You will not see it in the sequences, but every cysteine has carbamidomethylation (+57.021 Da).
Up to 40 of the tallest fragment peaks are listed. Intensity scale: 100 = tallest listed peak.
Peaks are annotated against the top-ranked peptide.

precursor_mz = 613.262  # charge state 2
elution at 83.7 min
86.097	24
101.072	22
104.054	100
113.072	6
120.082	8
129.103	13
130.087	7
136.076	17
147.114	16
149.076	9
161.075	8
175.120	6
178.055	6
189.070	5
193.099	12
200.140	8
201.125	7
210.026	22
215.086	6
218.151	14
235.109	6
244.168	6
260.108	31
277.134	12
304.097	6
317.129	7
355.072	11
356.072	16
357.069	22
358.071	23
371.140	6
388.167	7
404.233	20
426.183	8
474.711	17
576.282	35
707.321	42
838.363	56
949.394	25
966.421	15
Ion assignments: y1 (147.114) | y2 (218.151) | y3 (404.233) | y5 (576.282) | y6 (707.321) | y7 (838.363) | y8 (966.421) | b3 (260.108) | b4 (388.167) | y1-H2O (129.103) | y1-NH3 (130.087) | y2-H2O (200.140) | y2-NH3 (201.125) | y8-NH3 (949.394) | y8-H2O++ (474.711) | b4-NH3 (371.140) | a2 (101.072) | int. GM-CO (161.075) | int. GM (189.070) | int. MGD (304.097) | int. GMQ (317.129) | imm(M) (104.054)
Possible identities:
- AGMQMMGDWAK [99%]
Mods: none; Elemental formula: C51H80N14O15S3; Theoretical neutral mass: 1224.5090 Da; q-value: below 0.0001; Residues the ladder does not order: A1-M3, G7-D8

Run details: Digestion protease: trypsin. For these measurements the instrument was Q Exactive.